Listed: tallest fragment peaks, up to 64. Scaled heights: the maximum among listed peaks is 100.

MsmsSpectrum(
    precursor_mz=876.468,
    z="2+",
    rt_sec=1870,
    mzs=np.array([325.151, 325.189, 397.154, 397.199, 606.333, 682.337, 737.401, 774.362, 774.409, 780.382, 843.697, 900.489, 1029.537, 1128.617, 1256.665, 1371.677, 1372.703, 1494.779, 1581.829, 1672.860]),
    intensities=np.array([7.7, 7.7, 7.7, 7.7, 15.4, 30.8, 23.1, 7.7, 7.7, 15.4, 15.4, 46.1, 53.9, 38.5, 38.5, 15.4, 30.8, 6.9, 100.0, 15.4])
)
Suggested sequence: AVPIDQVEPWTEIVR
ID confidence: 0.90
Alternative assignments: none
Modified residues: none
Share of listed intensity explained: 69%
Observed mass: 1750.921 Da
Stretches of unproven order: A1-V2, P3-I4, P9-R15
Fragment ions:
ion	m/z
y7	900.49
y8	1029.54
y9	1128.62
y10	1256.67
y11	1371.68
y13	1581.83
b6-H2O	606.33
internal PIDQVE	682.34

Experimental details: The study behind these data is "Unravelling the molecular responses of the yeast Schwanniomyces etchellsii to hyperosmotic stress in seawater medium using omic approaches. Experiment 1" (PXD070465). Sample details: organism: Schwanniomyces etchellsii; strain: CECT 11406; material: yeast cells. Protease used: trypsin. MS instrument: TripleTOF 6600+.